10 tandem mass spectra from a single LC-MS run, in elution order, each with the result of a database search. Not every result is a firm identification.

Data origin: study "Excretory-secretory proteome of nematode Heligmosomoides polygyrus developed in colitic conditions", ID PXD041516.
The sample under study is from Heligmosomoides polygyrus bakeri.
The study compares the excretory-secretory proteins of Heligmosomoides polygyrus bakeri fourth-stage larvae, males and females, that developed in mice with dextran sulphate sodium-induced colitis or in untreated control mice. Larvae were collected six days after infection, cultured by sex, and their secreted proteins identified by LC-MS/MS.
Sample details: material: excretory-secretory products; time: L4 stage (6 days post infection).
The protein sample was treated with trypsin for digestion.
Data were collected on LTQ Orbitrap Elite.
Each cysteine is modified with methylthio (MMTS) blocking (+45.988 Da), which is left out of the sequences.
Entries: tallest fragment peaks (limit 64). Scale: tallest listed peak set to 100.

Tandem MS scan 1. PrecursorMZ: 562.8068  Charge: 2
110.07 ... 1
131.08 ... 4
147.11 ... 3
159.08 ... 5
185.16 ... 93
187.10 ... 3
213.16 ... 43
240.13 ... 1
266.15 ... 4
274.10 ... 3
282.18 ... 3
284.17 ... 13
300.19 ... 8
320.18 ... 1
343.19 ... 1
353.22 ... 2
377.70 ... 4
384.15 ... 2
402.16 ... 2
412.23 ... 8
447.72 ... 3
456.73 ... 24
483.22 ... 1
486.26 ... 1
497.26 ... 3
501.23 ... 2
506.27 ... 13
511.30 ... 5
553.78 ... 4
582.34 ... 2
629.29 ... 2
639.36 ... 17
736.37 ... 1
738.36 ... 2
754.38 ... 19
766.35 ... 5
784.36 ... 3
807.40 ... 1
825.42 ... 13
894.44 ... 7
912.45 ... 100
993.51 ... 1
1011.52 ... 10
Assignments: 912.45 y9 | 185.16 a2 | 213.16 b2 | 456.73 y9++ | 754.38 y7 | 639.36 y6 | 825.42 y8 | 506.27 y10++ | 284.17 y2 | 1011.52 y10 | 412.23 y3 | 300.19 b3 | 894.44 y9-H2O | 511.30 y4 | 377.70 y7++ | 282.18 b3-H2O | 147.11 y1 | 274.10 SAD internal | 497.26 y10-H2O++ | 447.72 y9-H2O++ | 582.34 y5 | 353.22 b4-H2O | 993.51 y10-H2O | 110.07 H immonium | 736.37 y7-H2O | 320.18 y6++ | 486.26 b5
Top hit: IVSADGAVQHK 0.99
Calculated mass: 1123.5986 Da

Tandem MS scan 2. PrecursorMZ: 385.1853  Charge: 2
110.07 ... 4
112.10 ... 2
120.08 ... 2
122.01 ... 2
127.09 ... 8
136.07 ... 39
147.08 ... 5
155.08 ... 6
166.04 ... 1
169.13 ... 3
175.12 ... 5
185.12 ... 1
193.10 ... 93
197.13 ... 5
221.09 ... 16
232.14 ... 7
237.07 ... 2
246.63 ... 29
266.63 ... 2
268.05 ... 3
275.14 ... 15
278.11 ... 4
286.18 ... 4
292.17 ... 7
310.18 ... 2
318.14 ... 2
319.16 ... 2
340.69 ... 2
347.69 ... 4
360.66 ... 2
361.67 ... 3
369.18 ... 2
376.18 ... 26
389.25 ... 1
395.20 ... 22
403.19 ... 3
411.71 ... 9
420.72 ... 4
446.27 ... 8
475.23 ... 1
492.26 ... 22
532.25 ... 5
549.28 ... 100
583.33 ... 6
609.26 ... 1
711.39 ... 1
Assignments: 549.28 y5 | 193.10 a2 | 136.07 Y immonium | 246.63 y4++ | 376.18 prec-H2O++ | 492.26 y4 | 395.20 y3 | 221.09 b2 | 275.14 y5++ | 127.09 GP-CO internal | 232.14 y2 | 155.08 GP internal | 175.12 y1 | 532.25 y5-NH3 | 278.11 b3 | 318.14 YGP internal | 266.63 y5-NH3++ | 475.23 y4-NH3
Top hit: GYGPYGR 0.80; or none of these 0.20

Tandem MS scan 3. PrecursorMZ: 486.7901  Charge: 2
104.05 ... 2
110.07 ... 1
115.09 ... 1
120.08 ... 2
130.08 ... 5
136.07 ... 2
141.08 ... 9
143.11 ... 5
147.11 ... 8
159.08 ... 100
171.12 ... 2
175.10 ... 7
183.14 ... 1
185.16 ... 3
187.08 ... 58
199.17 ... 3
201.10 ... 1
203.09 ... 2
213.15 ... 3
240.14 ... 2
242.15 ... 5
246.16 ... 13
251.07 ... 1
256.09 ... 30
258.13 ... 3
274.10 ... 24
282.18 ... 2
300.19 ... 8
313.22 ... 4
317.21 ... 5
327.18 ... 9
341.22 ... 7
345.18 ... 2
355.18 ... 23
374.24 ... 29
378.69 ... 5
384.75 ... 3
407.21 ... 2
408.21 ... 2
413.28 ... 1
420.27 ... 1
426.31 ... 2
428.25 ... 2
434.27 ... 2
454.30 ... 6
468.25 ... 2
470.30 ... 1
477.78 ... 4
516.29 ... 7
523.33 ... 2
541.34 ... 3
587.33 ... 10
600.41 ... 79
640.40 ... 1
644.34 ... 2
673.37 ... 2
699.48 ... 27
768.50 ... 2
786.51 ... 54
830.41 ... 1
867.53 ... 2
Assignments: 600.41 y6 | 786.51 y8 | 256.09 b3-H2O | 374.24 y4 | 699.48 y7 | 274.10 b3 | 147.11 y1 | 300.19 y3-NH3 | 341.22 IGAV internal | 242.15 IGA internal | 477.78 prec-H2O++ | 384.75 y8-H2O++ | 468.25 b5-H2O | 768.50 y8-H2O | 420.27 y9-H2O++ | 413.28 SVII internal
Top hit: DASVIIGAVK 0.85; or none of these 0.15
Calculated mass: 971.5651 Da

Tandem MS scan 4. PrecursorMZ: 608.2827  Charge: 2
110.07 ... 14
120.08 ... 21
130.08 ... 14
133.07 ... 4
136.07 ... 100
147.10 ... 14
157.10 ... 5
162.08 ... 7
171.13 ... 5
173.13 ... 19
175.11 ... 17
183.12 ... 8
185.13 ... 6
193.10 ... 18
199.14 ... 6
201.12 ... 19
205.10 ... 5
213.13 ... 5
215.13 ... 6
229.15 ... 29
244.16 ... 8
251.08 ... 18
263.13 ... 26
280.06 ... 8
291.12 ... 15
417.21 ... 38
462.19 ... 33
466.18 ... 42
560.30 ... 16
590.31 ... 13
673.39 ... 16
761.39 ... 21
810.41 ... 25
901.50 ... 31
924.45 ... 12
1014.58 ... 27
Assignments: nothing assigned
Top hit: not identified

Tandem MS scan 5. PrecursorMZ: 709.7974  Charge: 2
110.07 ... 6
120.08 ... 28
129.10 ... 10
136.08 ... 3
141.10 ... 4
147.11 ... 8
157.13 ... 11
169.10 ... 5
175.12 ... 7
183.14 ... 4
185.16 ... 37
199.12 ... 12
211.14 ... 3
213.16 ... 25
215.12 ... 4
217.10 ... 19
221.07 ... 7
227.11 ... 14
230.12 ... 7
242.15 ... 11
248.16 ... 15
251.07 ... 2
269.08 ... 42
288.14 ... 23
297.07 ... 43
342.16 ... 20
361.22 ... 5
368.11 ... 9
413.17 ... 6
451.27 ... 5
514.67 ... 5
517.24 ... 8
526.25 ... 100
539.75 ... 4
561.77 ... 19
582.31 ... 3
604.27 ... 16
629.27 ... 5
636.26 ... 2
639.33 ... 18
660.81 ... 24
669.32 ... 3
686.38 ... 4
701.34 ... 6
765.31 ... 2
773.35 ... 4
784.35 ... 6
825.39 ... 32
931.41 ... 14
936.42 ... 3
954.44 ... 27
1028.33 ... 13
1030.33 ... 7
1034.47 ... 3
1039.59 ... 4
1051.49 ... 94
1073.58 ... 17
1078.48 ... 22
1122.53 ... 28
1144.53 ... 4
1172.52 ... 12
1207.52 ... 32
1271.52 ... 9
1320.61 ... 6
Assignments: 526.25 y9++ | 1051.49 y9 | 297.07 b2 | 269.08 a2 | 825.39 y7 | 1122.53 y10 | 120.08 F immonium | 954.44 y8 | 561.77 y10++ | 639.33 y5 | 1271.52 y11 | 368.11 b3 | 517.24 y9-H2O++ | 175.12 y1 | 413.17 APED internal | 451.27 y3 | 169.10 AP internal | 141.10 AP-CO internal | 582.31 y4 | 136.08 Y immonium | 1034.47 y9-NH3 | 936.42 y8-H2O | 636.26 y11++
Top hit: FCAPEDAGMYLR 0.99
Calculated mass: 1417.5829 Da

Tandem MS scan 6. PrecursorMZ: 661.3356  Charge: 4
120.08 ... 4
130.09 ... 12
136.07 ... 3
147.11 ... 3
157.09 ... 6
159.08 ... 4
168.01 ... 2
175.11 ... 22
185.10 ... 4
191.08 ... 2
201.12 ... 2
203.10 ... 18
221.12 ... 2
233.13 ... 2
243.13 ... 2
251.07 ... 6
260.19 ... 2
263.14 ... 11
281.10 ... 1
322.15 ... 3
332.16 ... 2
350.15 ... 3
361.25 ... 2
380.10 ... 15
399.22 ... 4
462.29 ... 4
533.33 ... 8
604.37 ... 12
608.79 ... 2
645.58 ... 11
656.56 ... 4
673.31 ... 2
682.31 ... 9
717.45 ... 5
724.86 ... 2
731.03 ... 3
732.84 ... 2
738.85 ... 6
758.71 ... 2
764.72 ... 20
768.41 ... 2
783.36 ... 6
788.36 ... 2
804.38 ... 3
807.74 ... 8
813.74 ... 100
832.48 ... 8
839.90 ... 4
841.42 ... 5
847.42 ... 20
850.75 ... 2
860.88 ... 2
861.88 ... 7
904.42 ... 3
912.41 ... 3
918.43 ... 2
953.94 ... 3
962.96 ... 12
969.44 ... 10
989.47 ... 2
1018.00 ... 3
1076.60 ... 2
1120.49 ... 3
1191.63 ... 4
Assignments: nothing assigned
Top hit: unidentified

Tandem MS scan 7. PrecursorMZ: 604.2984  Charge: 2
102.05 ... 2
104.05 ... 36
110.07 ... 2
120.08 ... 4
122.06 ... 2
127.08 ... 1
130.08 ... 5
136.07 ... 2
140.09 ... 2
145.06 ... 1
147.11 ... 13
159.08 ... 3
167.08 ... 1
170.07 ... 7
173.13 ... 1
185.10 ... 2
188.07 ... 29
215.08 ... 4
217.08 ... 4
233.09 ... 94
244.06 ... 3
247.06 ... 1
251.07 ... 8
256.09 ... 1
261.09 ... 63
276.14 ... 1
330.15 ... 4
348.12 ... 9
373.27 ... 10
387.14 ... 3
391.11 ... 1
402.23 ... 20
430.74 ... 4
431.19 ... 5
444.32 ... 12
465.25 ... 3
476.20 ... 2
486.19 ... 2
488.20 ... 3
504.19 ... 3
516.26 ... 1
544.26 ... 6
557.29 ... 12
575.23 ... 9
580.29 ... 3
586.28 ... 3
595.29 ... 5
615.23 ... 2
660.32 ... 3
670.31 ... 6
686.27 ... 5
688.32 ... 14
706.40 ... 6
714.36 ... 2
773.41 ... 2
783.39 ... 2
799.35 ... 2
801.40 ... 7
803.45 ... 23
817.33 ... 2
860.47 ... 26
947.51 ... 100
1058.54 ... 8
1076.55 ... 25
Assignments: 947.51 y9 | 233.09 a2 | 261.09 b2 | 104.05 M immonium | 860.47 y8 | 1076.55 y10 | 803.45 y7 | 402.23 y7++ | 147.11 y1 | 444.32 y4 | 348.12 b3 | 1058.54 y10-H2O | 706.40 y6 | 544.26 PCLAL internal | 595.29 prec-H2O++ | 430.74 y8++ | 465.25 y9-H2O++ | 102.05 E immonium | 391.11 SGPC internal | 145.06 SG internal | 247.06 PC internal
Top hit: MESGPCLALIK 0.99
Calculated mass: 1206.5811 Da

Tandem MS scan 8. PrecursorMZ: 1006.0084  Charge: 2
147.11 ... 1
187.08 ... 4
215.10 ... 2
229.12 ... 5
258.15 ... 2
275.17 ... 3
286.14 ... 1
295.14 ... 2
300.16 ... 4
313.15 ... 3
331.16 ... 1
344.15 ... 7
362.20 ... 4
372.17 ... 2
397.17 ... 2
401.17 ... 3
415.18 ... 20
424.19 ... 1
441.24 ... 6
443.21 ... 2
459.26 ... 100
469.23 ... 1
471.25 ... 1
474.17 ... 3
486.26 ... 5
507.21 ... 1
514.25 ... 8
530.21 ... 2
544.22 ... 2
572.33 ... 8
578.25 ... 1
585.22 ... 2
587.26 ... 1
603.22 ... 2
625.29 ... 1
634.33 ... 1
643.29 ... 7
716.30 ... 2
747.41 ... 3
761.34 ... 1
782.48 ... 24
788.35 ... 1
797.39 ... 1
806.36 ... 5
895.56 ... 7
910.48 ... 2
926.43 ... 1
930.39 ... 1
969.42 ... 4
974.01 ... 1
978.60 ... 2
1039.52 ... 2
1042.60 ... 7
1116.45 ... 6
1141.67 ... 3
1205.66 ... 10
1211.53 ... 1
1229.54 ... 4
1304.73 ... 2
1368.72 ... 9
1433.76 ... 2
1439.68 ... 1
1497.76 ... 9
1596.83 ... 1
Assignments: 459.26 y4 | 782.48 y7 | 415.18 b4 | 1205.66 y10 | 1368.72 y11 | 1497.76 y12 | 514.25 b5 | 643.29 b6 | 895.56 y8 | 1042.60 y9 | 1116.45 b9 | 441.24 y4-H2O | 229.12 DL internal | 806.36 b7 | 486.26 a5 | 362.20 y3 | 1229.54 b10 | 300.16 b3 | 969.42 b8 | 275.17 y2 | 313.15 PSQ internal | 1141.67 y10-CH4SO | 474.17 YYM(ox) internal | 295.14 PSQ-H2O internal | 1304.73 y11-CH4SO | 1433.76 y12-CH4SO | 397.17 b4-H2O | 215.10 DV internal | 258.15 y2-NH3 | 978.60 y9-CH4SO | 625.29 b6-H2O | 974.01 prec-CH4SO++ | 1439.68 b12 | 587.26 YYM(ox)L internal | 507.21 DVEY internal | 788.35 b7-H2O | 424.19 YM(ox)L internal | 1596.83 y13 | 147.11 y1 | 1211.53 b10-H2O
Top hit: ADLDVEYYM(ox)LPLIPSQK 0.99
Calculated mass: 2010.0020 Da

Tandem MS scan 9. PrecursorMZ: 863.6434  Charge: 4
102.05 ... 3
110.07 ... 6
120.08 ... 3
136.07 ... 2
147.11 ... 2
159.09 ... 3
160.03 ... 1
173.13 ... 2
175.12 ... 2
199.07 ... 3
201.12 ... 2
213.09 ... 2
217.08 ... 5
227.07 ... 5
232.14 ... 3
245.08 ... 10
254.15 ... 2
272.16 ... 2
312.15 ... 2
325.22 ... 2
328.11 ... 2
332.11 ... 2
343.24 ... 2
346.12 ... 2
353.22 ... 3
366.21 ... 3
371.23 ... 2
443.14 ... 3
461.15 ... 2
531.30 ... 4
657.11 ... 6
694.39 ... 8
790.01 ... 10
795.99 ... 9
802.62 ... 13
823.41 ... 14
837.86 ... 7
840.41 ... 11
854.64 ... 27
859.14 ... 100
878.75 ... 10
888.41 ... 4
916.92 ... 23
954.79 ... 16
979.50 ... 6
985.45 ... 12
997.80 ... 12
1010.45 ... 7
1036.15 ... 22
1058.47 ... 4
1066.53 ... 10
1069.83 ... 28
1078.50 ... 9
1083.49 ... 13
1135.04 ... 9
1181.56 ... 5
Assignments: 859.14 prec-H2O++++ | 1069.83 y28+++ | 916.92 y16++ | 1036.15 y27+++ | 954.79 y25+++ | 823.41 y6 | 802.62 y28++++ | 997.80 y26+++ | 985.45 y17++ | 840.41 y22+++ | 245.08 b2 | 878.75 y23+++ | 1066.53 y9 | 1135.04 y20++ | 1078.50 y19++ | 110.07 H immonium | 979.50 y8 | 217.08 a2 | 1181.56 y10 | 227.07 b2-H2O | 888.41 y15++ | 531.30 y4 | 1058.47 b19-H2O++ | 443.14 b4-H2O | 159.09 W immonium | 232.14 y2 | 102.05 a1 | 346.12 b3 | 461.15 b4 | 332.11 DTD internal | 328.11 b3-H2O | 136.07 Y immonium | 175.12 y1 | 201.12 IS internal | 173.13 IS-CO internal
Top hit: EDTDEDIDHIISVHGWGVDHDSGVEYWIGR 0.99
Calculated mass: 3450.5389 Da

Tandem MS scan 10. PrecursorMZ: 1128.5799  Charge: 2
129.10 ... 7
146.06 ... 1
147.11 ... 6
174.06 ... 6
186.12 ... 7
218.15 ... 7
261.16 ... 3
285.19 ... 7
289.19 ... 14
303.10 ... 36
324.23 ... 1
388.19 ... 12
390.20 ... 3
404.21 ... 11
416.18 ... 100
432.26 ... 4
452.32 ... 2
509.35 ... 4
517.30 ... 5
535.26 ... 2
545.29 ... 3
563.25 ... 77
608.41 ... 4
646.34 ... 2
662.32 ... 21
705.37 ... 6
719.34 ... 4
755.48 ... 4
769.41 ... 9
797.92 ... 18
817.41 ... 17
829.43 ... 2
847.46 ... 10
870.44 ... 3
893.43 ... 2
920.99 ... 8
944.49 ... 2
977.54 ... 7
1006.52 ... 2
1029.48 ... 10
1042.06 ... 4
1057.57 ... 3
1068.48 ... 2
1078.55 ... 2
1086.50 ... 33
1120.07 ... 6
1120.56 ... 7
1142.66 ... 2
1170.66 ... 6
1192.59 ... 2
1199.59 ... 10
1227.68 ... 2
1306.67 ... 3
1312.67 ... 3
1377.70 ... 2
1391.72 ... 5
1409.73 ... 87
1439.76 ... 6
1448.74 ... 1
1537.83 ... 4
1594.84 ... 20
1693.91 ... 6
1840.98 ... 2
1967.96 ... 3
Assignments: 416.18 b3 | 1409.73 y14 | 563.25 b4 | 303.10 b2 | 1086.50 y11 | 662.32 b5 | 1594.84 y16 | 797.92 y16++ | 817.41 y8 | 289.19 y3 | 388.19 a3 | 404.21 y4 | 847.46 y17++ | 1199.59 y12 | 1029.48 y10 | 769.41 y15++ | 920.99 y18++ | 129.10 y1-H2O | 285.19 VGK internal | 218.15 y2 | 977.54 y19++ | 186.12 GK internal | 1120.07 prec-NH3++ | 174.06 b1 | 1439.76 b13 | 147.11 y1 | 1170.66 b10 | 705.37 y14++ | 1693.91 y17 | 517.30 y5 | 1391.72 y14-H2O | 1042.06 y20++ | 432.26 FVGK internal | 719.34 b6 | 1537.83 y15 | 1057.57 b9 | 870.44 b16++ | 1312.67 y13 | 261.16 LF internal | 1967.96 b18 | 1840.98 y18 | 944.49 b8 | 646.34 y6 | 452.32 KPLL internal | 1068.48 y11-H2O | 1227.68 b11 | 1142.66 a10 | 829.43 b7-H2O | 535.26 a4 | 324.23 PLL internal | 146.06 a1
Top hit: (ac)-MELFVGKPLLGPDGNEIDAAK 0.99
Calculated mass: 2255.1508 Da